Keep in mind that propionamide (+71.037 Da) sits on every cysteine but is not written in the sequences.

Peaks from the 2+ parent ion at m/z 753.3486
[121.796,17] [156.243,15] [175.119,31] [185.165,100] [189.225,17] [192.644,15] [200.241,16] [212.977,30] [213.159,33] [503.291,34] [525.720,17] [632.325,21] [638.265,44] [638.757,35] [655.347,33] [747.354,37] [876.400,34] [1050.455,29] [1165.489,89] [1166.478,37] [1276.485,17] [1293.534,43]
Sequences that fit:
1. VIQDCEDESIQR (99%)
Mods: only the fixed ones
Theoretical neutral mass: 1504.6828 Da
Explained intensity: 73%
Bonds covered: 8 of 11
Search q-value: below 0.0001
Protein's organism: Bos taurus
Observed mass: 1504.683 Da
Order not fixed by the main ion series: V1-I2, S9-Q11
Annotated peaks: y1 (175.119), a2 (185.165), b2 (213.159), y4 (503.291), y8²⁺ (525.720), y5 (632.325), y10-H2O²⁺ (638.265), y10-NH3²⁺ (638.757), y6 (747.354), y7 (876.400), y8 (1050.455), y9 (1165.489), y10 (1293.534)

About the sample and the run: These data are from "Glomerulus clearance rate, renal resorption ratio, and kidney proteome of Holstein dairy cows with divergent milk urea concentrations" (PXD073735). Species: Bos taurus. Conditions of this sample: strain: German Holstein; material: kidney cortex and medulla; medium: total mixed ration, 15% crude protein. Peptides were produced with trypsin as the protease. Measured on Q Exactive HF.